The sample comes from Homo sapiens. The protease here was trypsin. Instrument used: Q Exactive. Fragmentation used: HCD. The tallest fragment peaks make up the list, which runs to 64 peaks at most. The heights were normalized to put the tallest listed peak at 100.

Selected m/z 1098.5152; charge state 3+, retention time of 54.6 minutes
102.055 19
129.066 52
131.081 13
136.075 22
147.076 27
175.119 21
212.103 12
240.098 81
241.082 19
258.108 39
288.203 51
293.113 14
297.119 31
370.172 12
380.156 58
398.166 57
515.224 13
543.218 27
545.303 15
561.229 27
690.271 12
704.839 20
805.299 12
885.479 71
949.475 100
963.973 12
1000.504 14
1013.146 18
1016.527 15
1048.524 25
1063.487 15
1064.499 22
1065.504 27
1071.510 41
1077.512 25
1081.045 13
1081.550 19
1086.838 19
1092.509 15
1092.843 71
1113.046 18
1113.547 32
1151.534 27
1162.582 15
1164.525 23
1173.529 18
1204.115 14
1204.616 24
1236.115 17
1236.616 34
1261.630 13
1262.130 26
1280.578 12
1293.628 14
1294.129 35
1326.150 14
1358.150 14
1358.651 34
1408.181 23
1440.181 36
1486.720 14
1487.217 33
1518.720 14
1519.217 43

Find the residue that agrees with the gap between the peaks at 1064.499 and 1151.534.
Delta = 87.035; match: serine (S) (residue mass 87.032).

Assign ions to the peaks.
{"y1 +R": 175.12, "y2 +L": 288.20, "y5 +GAE": 545.30, "y9": 949.48, "y10 +N[Deamidated]": 1064.50, "y11 +S": 1151.53, "y12 +E": 1280.58, "y13^2 +K": 704.84, "y19^2": 1048.52, "y20^2 +E": 1113.05, "y21^2 +V": 1162.58, "y22^2 +F": 1236.12, "y23^2 +D": 1293.63, "y24^2 +E": 1358.15, "y27^2 +GTY": 1518.72, "b2 +EQ": 258.11, "y9-CH4SO": 885.48, "y10-CH4SO": 1000.50, "y19-CH4SO^2": 1016.53, "y20-CH4SO^2": 1081.05, "y22-CH4SO^2": 1204.12, "y23-CH4SO^2": 1261.63, "y24-CH4SO^2": 1326.15, "y27-CH4SO^2": 1486.72, "b2-H2O": 240.10, "b2-NH3": 241.08, "b3-H2O": 297.12, "b4-H2O": 398.17, "b5-H2O": 561.23, "b6-H2O": 690.27, "b7-H2O": 805.30, "b18-NH3^2": 1063.49, "b20-NH3^2": 1164.53, "a1": 102.06, "p-H2O^3": 1092.51, "p-NH3^3": 1092.84, "GA internal": 129.07, "YE internal": 293.11, "Y immonium": 136.08, "y10+i": 1065.50, "y20-CH4SO^2+i": 1081.55, "y20^2+i": 1113.55, "y22-CH4SO^2+i": 1204.62, "y22^2+i": 1236.62, "y23-CH4SO^2+i": 1262.13, "y23^2+i": 1294.13, "y24^2+i": 1358.65, "y27-CH4SO^2+i": 1487.22, "y27^2+i": 1519.22}

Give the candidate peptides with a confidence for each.
EQGTYEDFVEGLRVFDKESN[Deamidated]GTVM[Oxidation]GAELR (very strong)

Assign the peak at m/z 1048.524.
The ion y19^2 gives the peak at m/z 1048.524; it corresponds to the last 19 residues (GLRVFDKESNGTVMGAELR), charge 2+.

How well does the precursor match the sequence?
Compared with the calculated m/z (1098.5137), the error amounts to +1.3 ppm.